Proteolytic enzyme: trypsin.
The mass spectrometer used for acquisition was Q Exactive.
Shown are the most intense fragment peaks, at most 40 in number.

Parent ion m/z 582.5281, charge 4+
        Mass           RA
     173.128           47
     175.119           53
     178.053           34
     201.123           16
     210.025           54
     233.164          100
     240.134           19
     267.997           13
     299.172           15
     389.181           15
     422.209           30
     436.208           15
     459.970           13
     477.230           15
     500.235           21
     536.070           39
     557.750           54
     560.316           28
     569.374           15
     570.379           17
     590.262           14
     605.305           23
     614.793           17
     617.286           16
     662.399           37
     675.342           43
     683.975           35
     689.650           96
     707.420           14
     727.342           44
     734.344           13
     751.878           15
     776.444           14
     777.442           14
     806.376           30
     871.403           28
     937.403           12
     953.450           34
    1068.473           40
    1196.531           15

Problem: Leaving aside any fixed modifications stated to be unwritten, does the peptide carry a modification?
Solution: The answer is no.

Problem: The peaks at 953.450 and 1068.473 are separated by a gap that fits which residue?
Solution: The difference is 115.023, which corresponds to aspartate (D), residue mass 115.027.

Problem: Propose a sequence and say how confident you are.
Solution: FLGLYRDEHQDFMDEQKR, 99%

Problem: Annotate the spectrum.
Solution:
y1+ 175.119
a2+ 233.164
y7++ 477.230
y4+ 560.316
y9-NH3++ 590.262
y5+ 675.342
y16+++ 689.650
y17+++ 727.342
y6+ 806.376
y7+ 953.450
y8+ 1068.473
y9+ 1196.531

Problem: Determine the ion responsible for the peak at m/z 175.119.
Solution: For m/z 175.119, the assignment is y1+: the last residue (R), charge 1+.